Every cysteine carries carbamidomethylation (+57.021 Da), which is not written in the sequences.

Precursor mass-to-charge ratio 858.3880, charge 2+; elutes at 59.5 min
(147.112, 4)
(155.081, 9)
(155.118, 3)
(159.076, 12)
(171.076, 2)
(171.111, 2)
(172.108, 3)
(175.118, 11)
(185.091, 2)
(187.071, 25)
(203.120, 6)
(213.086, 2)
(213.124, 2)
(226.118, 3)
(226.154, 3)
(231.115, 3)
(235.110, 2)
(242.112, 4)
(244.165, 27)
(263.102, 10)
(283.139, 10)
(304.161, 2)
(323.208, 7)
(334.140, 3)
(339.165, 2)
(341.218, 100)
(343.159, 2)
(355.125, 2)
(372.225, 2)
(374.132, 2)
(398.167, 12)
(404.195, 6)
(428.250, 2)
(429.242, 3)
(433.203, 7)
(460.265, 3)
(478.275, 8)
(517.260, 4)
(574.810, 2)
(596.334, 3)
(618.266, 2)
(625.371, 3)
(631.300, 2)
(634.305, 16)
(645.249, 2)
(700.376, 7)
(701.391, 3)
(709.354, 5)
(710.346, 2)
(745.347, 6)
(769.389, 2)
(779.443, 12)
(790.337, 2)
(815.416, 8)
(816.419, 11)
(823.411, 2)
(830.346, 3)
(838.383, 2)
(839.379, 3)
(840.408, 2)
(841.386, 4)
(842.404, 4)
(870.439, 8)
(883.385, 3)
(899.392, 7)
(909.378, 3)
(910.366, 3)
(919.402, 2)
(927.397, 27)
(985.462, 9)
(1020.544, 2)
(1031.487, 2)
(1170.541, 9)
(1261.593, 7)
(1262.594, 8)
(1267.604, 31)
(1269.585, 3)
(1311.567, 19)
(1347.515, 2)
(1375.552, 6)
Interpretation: GEFDPGQDTYQHPPK [high, 99%]
Modifications: none | Theoretical neutral mass: 1714.7587 Da | Mass error: +1.6 ppm | Intensity explained: 56% | Bonds covered: 11 of 14 | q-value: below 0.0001 | From protein: Aconitate hydratase, mitochondrial (ACO2, Q99798) | Residues: 535-549
Fragment ions:
341.218	y3
1267.604	y11
244.165	y2
187.071	b2
634.305	y11 2+
398.167	int(DPGQ)
159.076	a2
283.139	int(PGQ)
263.102	int(FD)
1170.541	y10
155.081	int(PG)
985.462	y8
478.275	y4
870.439	y7
323.208	y3-H2O
1375.552	b12
147.112	y1
226.154	y2-H2O
460.265	y4-H2O
334.140	b3
769.389	y6
213.086	int(DP)
185.091	int(DP-CO)

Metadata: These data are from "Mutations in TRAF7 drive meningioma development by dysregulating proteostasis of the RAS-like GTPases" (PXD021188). The sample under study is from Homo sapiens. The study asks how loss of the E3 ubiquitin ligase TRAF7, mutated in meningioma, rewires the proteome of primary meningeal cells. These shotgun proteome runs likely compare TRAF7 knockdown (shTRAF7) with GFP control knockdown (shGFP), in triplicate. Sample details: material: primary meningeal cells; extract: tryptic digest, total proteome. Protease: trypsin. The spectra were recorded on Q Exactive HF.